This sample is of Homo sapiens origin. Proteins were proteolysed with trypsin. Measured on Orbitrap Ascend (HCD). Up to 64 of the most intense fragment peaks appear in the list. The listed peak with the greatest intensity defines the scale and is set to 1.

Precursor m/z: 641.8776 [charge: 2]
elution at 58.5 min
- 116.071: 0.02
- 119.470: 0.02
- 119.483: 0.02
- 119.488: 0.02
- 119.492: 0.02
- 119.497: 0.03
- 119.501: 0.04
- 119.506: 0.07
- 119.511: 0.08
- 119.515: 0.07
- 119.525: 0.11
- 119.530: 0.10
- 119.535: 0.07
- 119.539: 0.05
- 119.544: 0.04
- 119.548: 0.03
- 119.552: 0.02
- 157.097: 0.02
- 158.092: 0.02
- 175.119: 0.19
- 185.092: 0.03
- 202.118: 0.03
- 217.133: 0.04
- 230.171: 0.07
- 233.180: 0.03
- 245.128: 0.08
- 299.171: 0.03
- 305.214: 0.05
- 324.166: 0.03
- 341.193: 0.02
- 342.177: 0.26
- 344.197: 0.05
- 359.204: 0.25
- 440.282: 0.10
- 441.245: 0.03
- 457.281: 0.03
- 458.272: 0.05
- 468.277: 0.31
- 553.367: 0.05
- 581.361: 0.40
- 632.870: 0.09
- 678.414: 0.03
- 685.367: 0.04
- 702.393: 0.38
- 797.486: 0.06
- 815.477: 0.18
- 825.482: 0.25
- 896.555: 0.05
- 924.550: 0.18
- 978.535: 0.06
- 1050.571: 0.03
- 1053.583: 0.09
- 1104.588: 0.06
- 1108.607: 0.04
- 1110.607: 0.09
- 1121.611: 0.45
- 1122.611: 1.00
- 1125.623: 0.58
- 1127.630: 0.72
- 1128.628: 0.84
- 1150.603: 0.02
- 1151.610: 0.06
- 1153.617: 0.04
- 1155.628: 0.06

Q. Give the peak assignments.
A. y1 +R (175.119) | y3 +PS (359.204) | y4 +V (458.272) | y6 +PF (702.393) | y7 +L (815.477) | b1 +[TMTpro]-Y (468.277) | b2 +L (581.361) | b3 +P (678.414) | b4 +F (825.482) | b5 +V (924.550) | y1-NH3 (158.092) | y3-H2O (341.193) | y3-NH3 (342.177) | y4-NH3 (441.245) | y6-NH3 (685.367) | a1 (440.282) | a2 (553.367) | a4 (797.486) | a5 (896.555) | precursor-H2O++ (632.870) | int(PFV) (344.197) | int(LPFV) (457.281) | tag ion (305.214)

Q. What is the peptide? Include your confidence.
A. [TMTpro]-YLPFVPSR (near certain)

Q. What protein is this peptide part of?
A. Fibromodulin (FMOD, Q06828), residues 99 to 106.

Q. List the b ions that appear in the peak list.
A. b1, b2, b3, b4 and b5.